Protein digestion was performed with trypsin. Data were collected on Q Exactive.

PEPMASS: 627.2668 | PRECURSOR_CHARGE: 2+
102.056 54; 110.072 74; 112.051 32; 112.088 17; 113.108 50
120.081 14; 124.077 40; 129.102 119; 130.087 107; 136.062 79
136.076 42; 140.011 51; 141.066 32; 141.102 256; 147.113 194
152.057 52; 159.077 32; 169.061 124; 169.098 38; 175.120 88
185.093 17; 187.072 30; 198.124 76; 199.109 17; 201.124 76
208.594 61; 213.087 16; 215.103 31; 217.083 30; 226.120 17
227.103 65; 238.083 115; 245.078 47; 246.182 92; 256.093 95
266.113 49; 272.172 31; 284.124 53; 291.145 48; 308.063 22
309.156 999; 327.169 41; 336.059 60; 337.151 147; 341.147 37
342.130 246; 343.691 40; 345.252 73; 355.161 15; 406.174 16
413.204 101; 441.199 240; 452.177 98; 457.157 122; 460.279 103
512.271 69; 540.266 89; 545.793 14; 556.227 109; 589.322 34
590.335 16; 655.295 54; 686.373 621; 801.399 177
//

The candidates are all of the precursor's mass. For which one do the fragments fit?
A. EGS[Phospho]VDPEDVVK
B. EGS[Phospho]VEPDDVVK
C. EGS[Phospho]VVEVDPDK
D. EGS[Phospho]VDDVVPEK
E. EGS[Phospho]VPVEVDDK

Pick A, EGS[Phospho]VDPEDVVK.

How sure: 0.99
Assigned peaks: 147.11 y1; 246.18 y2; 345.25 y3; 460.28 y4; 589.32 y5; 686.37 y6; 343.69 y6++; 801.40 y7; 187.07 b2; 129.10 y1-H2O; 130.09 y1-NH3; 169.06 b2-H2O; 256.09 b3-H3PO4; 336.06 b3-H2O; 355.16 b4-H3PO4; 102.06 a1; 159.08 a2; 342.13 internal-DPE; 441.20 internal-VDPE; 457.16 internal-DPED; 540.27 internal-PEDVV